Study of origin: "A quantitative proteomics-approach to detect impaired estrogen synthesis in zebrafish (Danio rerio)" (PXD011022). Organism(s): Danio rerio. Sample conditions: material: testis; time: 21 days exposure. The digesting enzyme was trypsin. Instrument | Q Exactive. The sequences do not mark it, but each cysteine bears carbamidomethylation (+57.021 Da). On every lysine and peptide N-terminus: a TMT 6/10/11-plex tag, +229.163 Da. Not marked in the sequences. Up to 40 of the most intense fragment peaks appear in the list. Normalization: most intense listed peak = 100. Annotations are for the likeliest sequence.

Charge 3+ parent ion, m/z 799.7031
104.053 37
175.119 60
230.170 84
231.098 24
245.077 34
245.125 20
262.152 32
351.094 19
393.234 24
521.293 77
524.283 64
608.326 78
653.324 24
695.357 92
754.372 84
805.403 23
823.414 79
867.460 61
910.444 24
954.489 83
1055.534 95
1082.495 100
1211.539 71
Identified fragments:
1082.495,b8
1055.534,y9
695.357,b4
230.170,whole tag
754.372,y6
954.489,y8
823.414,b5
608.326,b3
521.293,b2
1211.539,b9
524.283,y4
867.460,y7
175.119,y1
104.053,imm(M)
245.077,int DE
262.152,y2
910.444,b6
231.098,int TE
653.324,y5
393.234,b1
805.403,b5-H2O
245.125,y2-NH3
Candidate sequences:
  YQSSQSGDEMTSLTEYVSR (confidence 0.99)
Chemical formula: C97[13C]4H158N25[15N]O39S
Error: -5.4 ppm
Intensity explained: 99%
Bonds covered: 16 of 18
Source protein: Heat shock protein HSP 90-beta (hsp90ab1, O57521)
Location: 456-474
Protein's organism: Danio rerio
Neutral mass: 2396.087 Da
Stretches of unproven order: G7-D8, Y16-V17